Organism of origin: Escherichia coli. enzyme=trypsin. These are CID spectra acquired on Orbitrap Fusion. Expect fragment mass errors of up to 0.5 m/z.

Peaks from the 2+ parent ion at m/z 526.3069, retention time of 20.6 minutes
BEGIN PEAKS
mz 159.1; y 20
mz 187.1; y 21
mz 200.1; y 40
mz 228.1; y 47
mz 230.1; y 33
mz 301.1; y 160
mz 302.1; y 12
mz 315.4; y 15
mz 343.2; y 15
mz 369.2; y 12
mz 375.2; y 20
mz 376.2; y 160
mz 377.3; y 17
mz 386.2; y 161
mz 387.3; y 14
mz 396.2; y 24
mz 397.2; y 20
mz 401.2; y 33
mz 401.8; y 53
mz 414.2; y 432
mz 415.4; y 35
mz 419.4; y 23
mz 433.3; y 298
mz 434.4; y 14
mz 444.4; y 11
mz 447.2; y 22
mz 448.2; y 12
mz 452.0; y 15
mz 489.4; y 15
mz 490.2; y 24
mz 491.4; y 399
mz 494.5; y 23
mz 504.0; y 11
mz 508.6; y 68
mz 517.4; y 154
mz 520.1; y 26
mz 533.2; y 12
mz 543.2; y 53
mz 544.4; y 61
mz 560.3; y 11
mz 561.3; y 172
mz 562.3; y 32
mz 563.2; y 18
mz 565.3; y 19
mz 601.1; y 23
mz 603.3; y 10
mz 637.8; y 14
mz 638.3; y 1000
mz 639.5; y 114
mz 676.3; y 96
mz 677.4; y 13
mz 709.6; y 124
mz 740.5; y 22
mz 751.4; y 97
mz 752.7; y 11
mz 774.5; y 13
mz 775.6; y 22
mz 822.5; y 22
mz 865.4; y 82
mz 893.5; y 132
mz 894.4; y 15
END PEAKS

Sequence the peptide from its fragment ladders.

Charge 2+ and m/z 526.3069 put the neutral mass of the precursor at 1050.599 Da.

y series read C-terminus first; origin at water plus a proton (19.018):
y1 376.2: +357.2 = K(+229.16)
y2 491.4: +115.2 = D
y3 638.3: +146.9 = F
y4 751.4: +113.1 = L/I
y5 865.4: +114.0 = N
End of the y ladder to MH+: 186.2 = possibly W, or A + D, or E + G, or S + V

Stepping through the b ions from the N-terminus, beginning from a proton (1.007):
b? 187.1: +186.1 = possibly W, or A + D, or E + G, or S + V
b? 301.1: +114.0 = N
b? 414.2: +113.1 = L/I
b? 561.3: +147.1 = F
b? 676.3: +115.0 = D
From the last b ion to the whole peptide (MH+ - H2O): 357.3 = K(+229.16)

Reading, N- to C-terminus: [gap 186.1]NLFDK[TMT6plex] (unresolved stretches are given as masses). I and L are not distinguished.

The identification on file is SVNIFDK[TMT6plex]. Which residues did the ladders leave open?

- SV: calculated 186.100, observed 186.1
The peptide's calculated mass is 1050.591 Da.

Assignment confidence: very high, 99%
Peak labels:
b2+	187.1
b3+	301.1
y1+	376.2
y1+ isotope	377.3
a4+	386.2
b4-H2O+	396.2
b4+	414.2
b4+ isotope	415.4
y5++	433.3
y2+	491.4
prec-H2O++	517.4
b5-H2O+	543.2
b5-NH3+	544.4
b5+	561.3
b5+ isotope	562.3
y3+	638.3
y3+ isotope	639.5
b6+	676.3
b6+ isotope	677.4
y4+	751.4
y5+	865.4